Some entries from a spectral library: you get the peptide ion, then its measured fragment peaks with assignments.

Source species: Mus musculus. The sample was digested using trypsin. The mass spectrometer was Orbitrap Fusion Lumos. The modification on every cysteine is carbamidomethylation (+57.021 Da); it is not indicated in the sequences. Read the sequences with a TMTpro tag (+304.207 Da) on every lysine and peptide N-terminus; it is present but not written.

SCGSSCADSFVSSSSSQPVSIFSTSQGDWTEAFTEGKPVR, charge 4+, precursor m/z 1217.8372
120.081 <100%> = imm. F
157.062 <14%> = int(SS-H2O)
169.134 <34%> = int(PV-CO)
175.073 <19%> = int(SS)
175.120 <23%> = y_1
197.130 <25%> = int(PV)
216.098 <14%> = int(SQ)
230.171 <15%>
244.094 <17%>
266.150 <35%> = int(PVS-H2O)
284.161 <43%> = int(PVS)
331.126 <13%>
347.104 <23%> = int(CAD)
348.673 <15%>
371.243 <31%> = y_3
379.236 <16%>
392.249 <22%> = b_1
417.692 <21%>
451.325 <16%>
462.211 <25%>
463.202 <20%>
505.326 <16%>
507.722 <18%>
547.227 <14%>
552.279 <21%> = b_2
556.228 <14%>
599.747 <21%>
608.750 <45%>
609.271 <19%>
618.419 <24%>
659.280 <13%>
673.280 <26%>
696.332 <50%> = b_4
765.359 <12%> = b_5-H2O
783.364 <48%> = b_5
860.566 <35%> = y_5
862.974 <27%> = y_12++
943.396 <28%> = b_6
948.997 <14%> = y_14++
949.499 <22%> = y_14++ iso1
1014.431 <26%> = b_7
1056.551 <14%> = y_16++
1057.033 <24%>
1090.655 <25%> = y_7
1129.458 <55%> = b_8
1150.582 <13%> = y_18++
1151.087 <21%> = y_18++ iso1
1198.482 <47%> = b_9-H2O
1224.104 <14%> = y_19++
1224.621 <24%>
1237.733 <20%> = y_8
1281.150 <14%>
1281.675 <13%>
1308.771 <23%> = y_9
1309.749 <24%>
1324.167 <12%> = y_21++
1324.697 <14%>
1345.567 <14%> = b_10-H2O
1363.572 <38%> = b_10
1422.246 <20%> = y_23++
1422.739 <41%> = y_23++ iso1
1437.814 <16%> = y_10
1462.634 <26%> = b_11
1539.854 <14%>
Confidence in the match: 0.99